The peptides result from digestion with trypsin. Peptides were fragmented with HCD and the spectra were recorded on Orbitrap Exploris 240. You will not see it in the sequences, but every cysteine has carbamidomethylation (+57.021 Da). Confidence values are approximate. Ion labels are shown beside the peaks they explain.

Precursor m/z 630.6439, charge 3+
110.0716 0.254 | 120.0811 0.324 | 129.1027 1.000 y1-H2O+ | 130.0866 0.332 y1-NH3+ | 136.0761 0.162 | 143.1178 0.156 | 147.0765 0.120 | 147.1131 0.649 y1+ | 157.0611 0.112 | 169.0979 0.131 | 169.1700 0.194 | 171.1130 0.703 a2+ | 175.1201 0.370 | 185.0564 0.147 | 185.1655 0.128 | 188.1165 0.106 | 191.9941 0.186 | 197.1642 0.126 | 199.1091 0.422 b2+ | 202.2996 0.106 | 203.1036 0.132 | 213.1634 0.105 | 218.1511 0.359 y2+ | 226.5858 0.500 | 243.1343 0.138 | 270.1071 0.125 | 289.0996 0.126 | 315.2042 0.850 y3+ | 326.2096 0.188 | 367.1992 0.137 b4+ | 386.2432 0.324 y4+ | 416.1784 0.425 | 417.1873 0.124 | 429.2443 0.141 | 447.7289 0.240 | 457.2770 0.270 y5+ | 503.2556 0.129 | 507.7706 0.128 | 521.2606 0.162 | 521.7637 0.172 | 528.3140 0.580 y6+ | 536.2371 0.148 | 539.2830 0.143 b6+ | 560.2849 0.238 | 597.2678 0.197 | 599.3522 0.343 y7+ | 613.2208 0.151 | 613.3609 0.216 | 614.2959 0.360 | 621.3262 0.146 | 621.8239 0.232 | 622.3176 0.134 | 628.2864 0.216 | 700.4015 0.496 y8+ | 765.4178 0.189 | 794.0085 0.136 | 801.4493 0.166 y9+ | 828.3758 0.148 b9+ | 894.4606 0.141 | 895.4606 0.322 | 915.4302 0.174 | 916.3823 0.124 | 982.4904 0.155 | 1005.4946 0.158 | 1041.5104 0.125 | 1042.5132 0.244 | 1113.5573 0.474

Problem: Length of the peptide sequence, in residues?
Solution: Residue count: 21.

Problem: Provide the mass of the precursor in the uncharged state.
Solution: Neutral mass: 1888.910 Da; formula: (m/z − 1.00728) × 3.

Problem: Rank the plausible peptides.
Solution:
* TPPATASSDSSSTTAAAAPAK - very strong, 99%

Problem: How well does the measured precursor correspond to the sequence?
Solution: +4.5 ppm, based on a calculated m/z of 630.6411.

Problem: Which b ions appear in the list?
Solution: b2, b4, b6 and b9.